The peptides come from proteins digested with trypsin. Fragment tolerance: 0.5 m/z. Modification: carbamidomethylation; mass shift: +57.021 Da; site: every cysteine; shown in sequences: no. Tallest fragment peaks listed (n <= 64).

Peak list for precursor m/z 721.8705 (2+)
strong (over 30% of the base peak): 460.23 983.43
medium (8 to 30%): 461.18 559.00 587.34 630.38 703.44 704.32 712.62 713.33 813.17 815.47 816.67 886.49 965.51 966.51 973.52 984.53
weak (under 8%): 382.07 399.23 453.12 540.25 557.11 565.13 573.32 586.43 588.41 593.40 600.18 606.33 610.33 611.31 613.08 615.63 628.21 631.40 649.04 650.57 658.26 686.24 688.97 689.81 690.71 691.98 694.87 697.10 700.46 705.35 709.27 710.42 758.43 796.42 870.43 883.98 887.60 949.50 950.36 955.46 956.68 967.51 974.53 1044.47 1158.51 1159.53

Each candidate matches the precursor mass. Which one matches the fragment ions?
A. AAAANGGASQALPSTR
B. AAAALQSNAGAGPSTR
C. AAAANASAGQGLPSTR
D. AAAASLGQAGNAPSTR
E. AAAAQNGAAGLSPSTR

(C)

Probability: 99%
Fragment annotation:
  382.07 b5-NH3
  399.23 b5
  453.12 b6-NH3
  460.23 y4
  461.18 y4 M+1
  540.25 b7-NH3
  573.32 y5
  610.33 b8-H2O
  611.31 b8-NH3
  628.21 b8
  630.38 y6
  631.40 y6 M+1
  712.62 parent-H2O++
  758.43 y7
  796.42 b10-NH3
  815.47 y8
  870.43 b11
  886.49 y9
  887.60 y9 M+1
  965.51 b12-H2O
  966.51 b12-NH3
  967.51 b12-NH3 M+1
  973.52 y10
  974.53 y10 M+1
  983.43 b12
  984.53 b12 M+1
  1044.47 y11
  1158.51 y12